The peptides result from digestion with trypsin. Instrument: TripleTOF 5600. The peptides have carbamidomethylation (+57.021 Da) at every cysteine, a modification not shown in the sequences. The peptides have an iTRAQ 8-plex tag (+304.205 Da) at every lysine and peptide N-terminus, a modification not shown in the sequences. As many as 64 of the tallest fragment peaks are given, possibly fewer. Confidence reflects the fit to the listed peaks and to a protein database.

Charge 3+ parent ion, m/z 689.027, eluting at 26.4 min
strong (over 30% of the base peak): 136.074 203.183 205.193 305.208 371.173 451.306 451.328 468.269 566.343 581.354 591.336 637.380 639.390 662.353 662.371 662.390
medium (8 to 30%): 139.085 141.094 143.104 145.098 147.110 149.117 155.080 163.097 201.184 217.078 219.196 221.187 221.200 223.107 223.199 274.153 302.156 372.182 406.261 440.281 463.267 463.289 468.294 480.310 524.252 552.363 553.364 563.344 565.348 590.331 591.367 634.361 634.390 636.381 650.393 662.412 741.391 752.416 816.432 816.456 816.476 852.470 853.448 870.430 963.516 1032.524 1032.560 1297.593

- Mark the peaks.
  852.470,y5
406.261,b1 +T
463.289,b2 +G
591.336,b3 +Q
662.371,b4 +A
816.456,b6 +PG
963.516,b7 +F
1032.524,b8-H2O
563.344,a3
136.074,Imm-Y

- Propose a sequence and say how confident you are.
  TGQAPGFSYTDANK
Est. probability: 99%
Close rivals: none in contention

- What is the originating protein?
  Cytochrome c (CYCS, P62894, Bos taurus), residues 41 to 54; the same sequence is also encoded elsewhere (other genes: 1).

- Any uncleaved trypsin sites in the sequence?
  No site was missed.

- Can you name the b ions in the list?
  b1, b2, b3, b4, b6 and b7.